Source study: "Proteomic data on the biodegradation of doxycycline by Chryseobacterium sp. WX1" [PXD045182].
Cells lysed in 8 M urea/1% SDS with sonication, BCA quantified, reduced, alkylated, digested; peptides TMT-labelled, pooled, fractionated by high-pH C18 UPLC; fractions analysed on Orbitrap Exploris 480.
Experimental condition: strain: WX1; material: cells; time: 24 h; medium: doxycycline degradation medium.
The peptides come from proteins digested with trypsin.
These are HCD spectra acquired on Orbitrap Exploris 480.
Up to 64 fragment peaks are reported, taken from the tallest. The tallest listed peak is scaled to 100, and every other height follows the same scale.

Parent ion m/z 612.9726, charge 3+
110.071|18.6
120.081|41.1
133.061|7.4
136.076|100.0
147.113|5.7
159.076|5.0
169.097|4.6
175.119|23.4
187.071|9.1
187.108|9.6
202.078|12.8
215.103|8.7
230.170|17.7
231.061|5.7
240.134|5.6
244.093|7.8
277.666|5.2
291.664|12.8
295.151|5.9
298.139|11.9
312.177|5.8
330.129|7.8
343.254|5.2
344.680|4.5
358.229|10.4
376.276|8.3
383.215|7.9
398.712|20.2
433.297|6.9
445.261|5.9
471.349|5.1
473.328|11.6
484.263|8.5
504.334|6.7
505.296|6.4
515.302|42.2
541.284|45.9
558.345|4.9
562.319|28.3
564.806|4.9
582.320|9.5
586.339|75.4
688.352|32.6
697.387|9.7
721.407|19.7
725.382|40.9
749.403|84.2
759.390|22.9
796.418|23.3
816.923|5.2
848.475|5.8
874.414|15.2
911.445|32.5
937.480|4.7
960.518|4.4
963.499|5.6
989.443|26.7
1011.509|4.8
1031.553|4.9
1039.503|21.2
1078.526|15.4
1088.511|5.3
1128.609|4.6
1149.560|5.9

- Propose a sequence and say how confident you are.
  [+229.1629]-LGDAYVN[+0.9840]DAFGTAHR (near certain)

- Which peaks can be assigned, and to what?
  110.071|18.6 [imm. H]
120.081|41.1 [imm. F]
133.061|7.4 [unassigned]
136.076|100.0 [imm. Y]
147.113|5.7 [unassigned]
159.076|5.0 [internal GT]
169.097|4.6 [unassigned]
175.119|23.4 [y1]
187.071|9.1 [internal DA]
187.108|9.6 [internal VN[+0.9840]-CO]
202.078|12.8 [unassigned]
215.103|8.7 [internal VN[+0.9840]]
230.170|17.7 [whole tag]
231.061|5.7 [internal N[+0.9840]D]
240.134|5.6 [unassigned]
244.093|7.8 [internal GDA]
277.666|5.2 [unassigned]
291.664|12.8 [unassigned]
295.151|5.9 [y2-NH3]
298.139|11.9 [unassigned]
312.177|5.8 [y2]
330.129|7.8 [internal VN[+0.9840]D]
343.254|5.2 [b1]
344.680|4.5 [y6^2+]
358.229|10.4 [unassigned]
376.276|8.3 [unassigned]
383.215|7.9 [y3]
398.712|20.2 [unassigned]
433.297|6.9 [unassigned]
445.261|5.9 [unassigned]
471.349|5.1 [unassigned]
473.328|11.6 [unassigned]
484.263|8.5 [y4]
504.334|6.7 [unassigned]
505.296|6.4 [unassigned]
515.302|42.2 [b3]
541.284|45.9 [y5]
558.345|4.9 [a4]
562.319|28.3 [unassigned]
564.806|4.9 [unassigned]
582.320|9.5 [unassigned]
586.339|75.4 [b4]
688.352|32.6 [y6]
697.387|9.7 [unassigned]
721.407|19.7 [a5]
725.382|40.9 [unassigned]
749.403|84.2 [b5]
759.390|22.9 [y7]
796.418|23.3 [unassigned]
816.923|5.2 [unassigned]
848.475|5.8 [b6]
874.414|15.2 [y8]
911.445|32.5 [unassigned]
937.480|4.7 [unassigned]
960.518|4.4 [unassigned]
963.499|5.6 [b7]
989.443|26.7 [y9]
1011.509|4.8 [unassigned]
1031.553|4.9 [unassigned]
1039.503|21.2 [unassigned]
1078.526|15.4 [b8]
1088.511|5.3 [y10]
1128.609|4.6 [unassigned]
1149.560|5.9 [b9]